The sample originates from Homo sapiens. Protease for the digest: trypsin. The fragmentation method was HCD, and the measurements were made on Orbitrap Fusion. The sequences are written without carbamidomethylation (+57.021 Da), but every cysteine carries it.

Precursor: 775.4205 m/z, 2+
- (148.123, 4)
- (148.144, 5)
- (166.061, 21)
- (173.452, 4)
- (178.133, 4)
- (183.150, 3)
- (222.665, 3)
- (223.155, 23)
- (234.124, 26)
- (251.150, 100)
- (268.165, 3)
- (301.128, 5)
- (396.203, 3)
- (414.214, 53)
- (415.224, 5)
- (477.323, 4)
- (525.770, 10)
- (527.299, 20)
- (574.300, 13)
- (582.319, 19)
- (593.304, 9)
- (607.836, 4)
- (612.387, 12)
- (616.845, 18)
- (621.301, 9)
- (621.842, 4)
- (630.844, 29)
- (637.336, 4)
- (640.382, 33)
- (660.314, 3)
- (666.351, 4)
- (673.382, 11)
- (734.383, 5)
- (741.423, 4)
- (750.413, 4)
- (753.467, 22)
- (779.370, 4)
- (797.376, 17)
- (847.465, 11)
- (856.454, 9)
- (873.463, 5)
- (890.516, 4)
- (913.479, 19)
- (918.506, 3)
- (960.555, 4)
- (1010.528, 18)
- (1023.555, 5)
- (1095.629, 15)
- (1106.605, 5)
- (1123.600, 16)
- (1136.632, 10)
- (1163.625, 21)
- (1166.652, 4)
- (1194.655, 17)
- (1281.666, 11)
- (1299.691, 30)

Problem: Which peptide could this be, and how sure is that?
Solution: LHYLLLHTDGPLAS
Confidence in the match: 99%

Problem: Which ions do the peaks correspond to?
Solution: 660.314 y7 | 797.376 y8 +H | 1023.555 y10 +LL | 1136.632 y11 +L | 1299.691 y12 +Y | 251.150 b2 +LH | 414.214 b3 +Y | 527.299 b4 +L | 640.382 b5 +L | 753.467 b6 +L | 890.516 b7 +H | 1106.605 b9 +TD | 1163.625 b10 +G | 582.319 b10++ | 630.844 b11++ +P | 779.370 y8-H2O | 1281.666 y12-H2O | 396.203 b3-H2O | 621.842 b11-H2O++ | 223.155 a2 | 612.387 a5 | 268.165 int. GPL | 301.128 int. HY

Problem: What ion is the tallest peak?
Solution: The annotation at m/z 251.150 is b2, which stands for the first 2 residues (LH), charge 1+.

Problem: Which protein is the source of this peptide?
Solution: Sestrin-2 (SESN2, P58004), residues 96 to 109.